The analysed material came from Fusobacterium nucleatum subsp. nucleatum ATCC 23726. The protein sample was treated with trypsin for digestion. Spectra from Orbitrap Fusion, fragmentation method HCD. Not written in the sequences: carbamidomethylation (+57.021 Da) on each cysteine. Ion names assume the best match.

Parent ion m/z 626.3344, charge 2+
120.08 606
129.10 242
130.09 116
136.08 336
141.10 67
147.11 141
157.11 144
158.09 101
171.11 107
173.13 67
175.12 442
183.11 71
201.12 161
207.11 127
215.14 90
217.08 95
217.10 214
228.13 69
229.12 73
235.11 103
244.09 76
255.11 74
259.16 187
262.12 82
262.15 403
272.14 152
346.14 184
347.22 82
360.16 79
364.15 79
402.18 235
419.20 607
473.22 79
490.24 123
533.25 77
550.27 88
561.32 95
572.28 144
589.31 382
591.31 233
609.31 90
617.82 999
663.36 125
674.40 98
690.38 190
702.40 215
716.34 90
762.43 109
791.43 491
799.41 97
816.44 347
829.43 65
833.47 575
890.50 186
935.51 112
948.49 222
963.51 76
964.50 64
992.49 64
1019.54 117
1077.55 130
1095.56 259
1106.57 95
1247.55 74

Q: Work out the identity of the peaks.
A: 120.08 (F immonium), 157.11 (y1-H2O), 158.09 (y1-NH3), 171.11 (internal AV), 175.12 (y1), 228.13 (internal IN), 262.12 (internal NF), 272.14 (y2-NH3), 402.18 (b3-NH3), 419.20 (b3), 473.22 (b4-NH3), 490.24 (b4), 533.25 (y4-NH3), 550.27 (y4), 561.32 (a5), 572.28 (b5-NH3), 589.31 (b5), 617.82 (p-NH3^2), 663.36 (y5), 674.40 (a6), 702.40 (b6), 762.43 (y6), 799.41 (b7-NH3), 816.44 (b7), 833.47 (y7), 935.51 (a8), 948.49 (y8), 963.51 (b8), 1077.55 (b9), 1095.56 (y9)

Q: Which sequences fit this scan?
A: RFDAVINFNR, firm